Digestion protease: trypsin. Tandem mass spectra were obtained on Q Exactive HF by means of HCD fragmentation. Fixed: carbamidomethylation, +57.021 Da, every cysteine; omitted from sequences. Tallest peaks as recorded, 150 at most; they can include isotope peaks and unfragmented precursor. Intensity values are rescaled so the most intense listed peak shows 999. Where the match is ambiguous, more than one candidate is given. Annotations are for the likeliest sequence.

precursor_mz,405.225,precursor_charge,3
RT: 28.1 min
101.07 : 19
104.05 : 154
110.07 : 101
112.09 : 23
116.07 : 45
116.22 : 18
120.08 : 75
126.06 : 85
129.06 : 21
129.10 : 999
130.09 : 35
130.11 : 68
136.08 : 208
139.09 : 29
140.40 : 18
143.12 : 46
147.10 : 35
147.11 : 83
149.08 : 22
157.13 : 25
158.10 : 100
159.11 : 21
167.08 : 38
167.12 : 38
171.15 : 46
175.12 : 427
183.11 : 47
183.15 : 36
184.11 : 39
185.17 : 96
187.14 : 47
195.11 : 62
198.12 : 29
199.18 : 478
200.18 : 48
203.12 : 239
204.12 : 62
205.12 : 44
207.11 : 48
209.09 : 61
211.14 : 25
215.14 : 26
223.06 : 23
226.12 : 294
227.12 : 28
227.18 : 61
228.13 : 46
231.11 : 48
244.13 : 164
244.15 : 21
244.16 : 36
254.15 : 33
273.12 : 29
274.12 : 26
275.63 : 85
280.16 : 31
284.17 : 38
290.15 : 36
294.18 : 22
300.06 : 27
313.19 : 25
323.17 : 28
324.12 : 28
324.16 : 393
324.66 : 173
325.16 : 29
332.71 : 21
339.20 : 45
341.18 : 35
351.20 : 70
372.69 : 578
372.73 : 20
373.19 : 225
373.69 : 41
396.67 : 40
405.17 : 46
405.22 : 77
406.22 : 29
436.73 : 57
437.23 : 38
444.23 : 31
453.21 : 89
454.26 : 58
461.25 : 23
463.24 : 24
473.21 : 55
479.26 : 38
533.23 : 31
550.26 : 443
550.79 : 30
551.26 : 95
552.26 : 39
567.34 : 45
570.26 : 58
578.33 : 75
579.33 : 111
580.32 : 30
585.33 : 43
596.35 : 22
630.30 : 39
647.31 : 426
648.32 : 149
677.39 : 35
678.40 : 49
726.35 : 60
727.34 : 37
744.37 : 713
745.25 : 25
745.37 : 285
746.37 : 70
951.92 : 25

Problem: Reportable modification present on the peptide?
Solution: Modifications to report: none.

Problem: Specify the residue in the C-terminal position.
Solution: Arginine, i.e. R.

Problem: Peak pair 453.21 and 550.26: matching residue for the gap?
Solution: The residue mass of proline (P) is 97.05, which matches the gap of 97.05.

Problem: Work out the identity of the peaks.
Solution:
112.09 → imm R-NH3
136.08 → imm Y
167.12 → internal-PP-CO
175.12 → y1+
195.11 → internal-PP
199.18 → a2+
200.18 → a2+ isotope
227.18 → b2+
244.13 → internal-DK
273.12 → y2-NH3+
275.63 → y4++
290.15 → y2+
324.16 → y5++
324.66 → y5++ isotope
325.16 → y5++ 2nd isotope
332.71 → b6++
341.18 → internal-DKP
372.69 → y6++
373.19 → y6++ isotope
373.69 → y6++ 2nd isotope
436.73 → y7++
437.23 → y7++ isotope
453.21 → y3+
454.26 → internal-LDKP
533.23 → y4-NH3+
550.26 → y4+
550.79 → y9++
551.26 → y4+ isotope
552.26 → y4+ 2nd isotope
570.26 → internal-PPPYD
647.31 → y5+
648.32 → y5+ isotope
726.35 → y6-H2O+
727.34 → y6-NH3+
744.37 → y6+
745.37 → y6+ isotope
746.37 → y6+ 2nd isotope

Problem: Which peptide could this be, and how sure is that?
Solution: LLDKPPPYDR 99%

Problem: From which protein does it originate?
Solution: Uncharacterized protein (CHLRE_04g215250v5, A0A2K3DTS5), residues 1017 to 1026.

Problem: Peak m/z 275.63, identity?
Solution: The identity of the m/z 275.63 peak is y4++: the last 4 residues (PYDR), charge 2+.

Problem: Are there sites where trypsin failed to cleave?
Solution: None present.

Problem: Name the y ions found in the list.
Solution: y1, y2, y3, y4, y5, y6, y7 and y9.